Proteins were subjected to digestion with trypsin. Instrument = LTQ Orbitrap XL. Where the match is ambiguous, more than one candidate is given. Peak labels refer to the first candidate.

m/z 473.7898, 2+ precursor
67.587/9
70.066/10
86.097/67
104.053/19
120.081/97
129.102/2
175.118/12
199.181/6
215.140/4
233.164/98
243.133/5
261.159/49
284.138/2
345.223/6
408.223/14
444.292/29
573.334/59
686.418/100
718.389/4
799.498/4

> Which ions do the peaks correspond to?
175.118 → y1 +R
345.223 → y3 +VA
444.292 → y4 +V
573.334 → y5 +E
686.418 → y6 +I
799.498 → y7 +L
261.159 → b2 +FL
233.164 → a2
215.140 → internal-IE-CO
243.133 → internal-IE
86.097 → immonium L/I
120.081 → immonium F

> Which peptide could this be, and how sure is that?
FLIEVVAR
Confidence: near certain
Other contenders: none

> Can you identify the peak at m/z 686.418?
Identity of m/z 686.418: y6 - the last 6 residues (IEVVAR), charge 1+.